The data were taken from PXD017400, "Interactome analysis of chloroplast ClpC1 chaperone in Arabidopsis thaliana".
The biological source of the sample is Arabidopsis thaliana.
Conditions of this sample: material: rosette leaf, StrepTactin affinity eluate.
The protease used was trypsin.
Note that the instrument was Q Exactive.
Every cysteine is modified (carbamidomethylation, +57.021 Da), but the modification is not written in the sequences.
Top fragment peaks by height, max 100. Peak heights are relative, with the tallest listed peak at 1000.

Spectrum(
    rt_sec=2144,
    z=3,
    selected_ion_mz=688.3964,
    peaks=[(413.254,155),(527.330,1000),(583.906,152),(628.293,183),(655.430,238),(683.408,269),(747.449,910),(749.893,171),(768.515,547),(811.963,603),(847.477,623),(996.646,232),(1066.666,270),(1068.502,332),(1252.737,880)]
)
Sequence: IGAGAAEGAIDAANILKPALAR
Confidence in the match: probable
Modifications: none | Elemental formula: C90H155N27O28 | Calculated monoisotopic mass: 2062.1535 Da | Error: +6.7 ppm | Intensity explained: 84% | Backbone bonds with an ion: 9 of 21 | Precursor neutral mass: 2062.167 Da | Specificity: one end was not made by the enzyme | Residues the ladder does not order: I1-A5, G8-A9, D11-A12, A13-I15, P18-R22
Interpreted peaks: y5 at 527.330; y6 at 655.430; y7 at 768.515; y10 at 1066.666; y12 at 1252.737; y13++ at 683.408; y15++ at 747.449; y16++ at 811.963; y17++ at 847.477; y4-NH3 at 413.254